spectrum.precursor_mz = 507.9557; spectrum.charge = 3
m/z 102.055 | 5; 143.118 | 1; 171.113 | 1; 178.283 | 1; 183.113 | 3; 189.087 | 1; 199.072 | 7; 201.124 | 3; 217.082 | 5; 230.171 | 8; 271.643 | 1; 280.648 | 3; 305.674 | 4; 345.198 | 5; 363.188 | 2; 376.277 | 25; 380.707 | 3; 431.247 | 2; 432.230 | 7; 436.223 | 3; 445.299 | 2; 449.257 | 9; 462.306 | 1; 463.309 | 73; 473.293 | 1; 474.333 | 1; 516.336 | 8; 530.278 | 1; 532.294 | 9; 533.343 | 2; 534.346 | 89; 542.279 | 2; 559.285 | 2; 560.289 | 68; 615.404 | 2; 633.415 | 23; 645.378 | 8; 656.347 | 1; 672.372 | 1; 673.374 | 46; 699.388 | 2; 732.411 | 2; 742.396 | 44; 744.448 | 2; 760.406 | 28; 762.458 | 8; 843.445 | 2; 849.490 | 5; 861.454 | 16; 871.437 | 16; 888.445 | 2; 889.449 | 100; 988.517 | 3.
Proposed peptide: (+229.16)-DSQLSEVASK(+229.16)
Posterior probability: 0.99
Modified residues: a TMT 6/10/11-plex tag on the N-terminus and a TMT 6/10/11-plex tag on K10 | Chemical formula: C59[13C]8H114N14[15N]2O23 | Monoisotopic mass: 1520.8452 Da | Mass error: +0.1 ppm | Share of listed intensity explained: 93% | Cleavages seen: 9 of 9 | Source protein: Nucleolar and coiled-body phosphoprotein 1 (Nolc1, E9Q5C9) | Protein positions: 24-33 | Order taken from the database: none
Annotated peaks:
m/z 102.055 | 5 imm E; 143.118 | 1 internal-VA-CO; 171.113 | 1 internal-VA; 178.283 | 1 none; 183.113 | 3 internal-LS-H2O; 189.087 | 1 internal-SE-CO; 199.072 | 7 internal-SE-H2O; 201.124 | 3 internal-LS; 217.082 | 5 internal-SE; 230.171 | 8 intact tag; 271.643 | 1 none; 280.648 | 3 none; 305.674 | 4 none; 345.198 | 5 b1; 363.188 | 2 none; 376.277 | 25 y1; 380.707 | 3 none; 431.247 | 2 none; 432.230 | 7 b2; 436.223 | 3 none; 445.299 | 2 y2-H2O; 449.257 | 9 none; 462.306 | 1 none; 463.309 | 73 y2; 473.293 | 1 none; 474.333 | 1 none; 516.336 | 8 y3-H2O; 530.278 | 1 none; 532.294 | 9 a3; 533.343 | 2 none; 534.346 | 89 y3; 542.279 | 2 b3-H2O; 559.285 | 2 none; 560.289 | 68 b3; 615.404 | 2 y4-H2O; 633.415 | 23 y4; 645.378 | 8 a4; 656.347 | 1 b4-NH3; 672.372 | 1 none; 673.374 | 46 b4; 699.388 | 2 none; 732.411 | 2 a5; 742.396 | 44 b5-H2O; 744.448 | 2 y5-H2O; 760.406 | 28 b5; 762.458 | 8 y5; 843.445 | 2 none; 849.490 | 5 y6; 861.454 | 16 a6; 871.437 | 16 b6-H2O; 888.445 | 2 none; 889.449 | 100 b6; 988.517 | 3 b7.

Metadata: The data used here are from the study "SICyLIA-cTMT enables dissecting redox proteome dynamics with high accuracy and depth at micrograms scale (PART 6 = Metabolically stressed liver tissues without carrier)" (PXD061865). Organism: Mus musculus. Digestion of the proteins employed trypsin. Spectrometer: Orbitrap Fusion Lumos. Multiply charged fragments may be listed at their singly charged m/z, since the data were charge-deconvoluted.